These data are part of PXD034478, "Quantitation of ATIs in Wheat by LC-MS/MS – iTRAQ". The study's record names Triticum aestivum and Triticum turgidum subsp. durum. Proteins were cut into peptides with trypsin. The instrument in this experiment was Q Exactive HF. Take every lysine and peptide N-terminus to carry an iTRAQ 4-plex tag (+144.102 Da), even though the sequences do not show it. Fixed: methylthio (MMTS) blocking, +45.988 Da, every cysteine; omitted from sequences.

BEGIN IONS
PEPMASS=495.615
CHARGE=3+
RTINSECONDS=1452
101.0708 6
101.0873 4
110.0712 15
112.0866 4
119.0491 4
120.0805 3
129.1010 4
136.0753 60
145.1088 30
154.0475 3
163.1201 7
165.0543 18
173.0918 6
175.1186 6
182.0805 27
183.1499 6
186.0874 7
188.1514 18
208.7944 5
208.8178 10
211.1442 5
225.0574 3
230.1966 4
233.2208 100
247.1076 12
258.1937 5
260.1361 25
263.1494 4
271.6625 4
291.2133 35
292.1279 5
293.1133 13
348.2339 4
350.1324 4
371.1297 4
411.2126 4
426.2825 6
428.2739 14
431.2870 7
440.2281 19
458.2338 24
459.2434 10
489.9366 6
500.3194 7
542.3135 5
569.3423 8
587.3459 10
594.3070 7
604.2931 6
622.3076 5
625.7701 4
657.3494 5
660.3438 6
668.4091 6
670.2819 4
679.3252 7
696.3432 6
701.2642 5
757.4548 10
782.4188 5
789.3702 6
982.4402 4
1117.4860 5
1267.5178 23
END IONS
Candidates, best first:
1. LLESVAADNHK | 99%
Mods: only the fixed ones
Monoisotopic mass: 1483.8238 Da
Backbone bonds with an ion: 8 of 10
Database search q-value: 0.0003
Order not fixed by the main ion series: L2-E3, V5-A6
Annotation: 110.0712 [Imm-H], 145.1088 [cleaved tag], 230.1966 [a1], 258.1937 [b1], 263.1494 [y3-NH3²⁺], 271.6625 [y3²⁺], 291.2133 [y1], 428.2739 [y2], 489.9366 [precursor-NH3³⁺], 500.3194 [b3], 542.3135 [y3], 569.3423 [b4-H2O], 587.3459 [b4], 657.3494 [y4], 668.4091 [b5-H2O], 757.4548 [b6]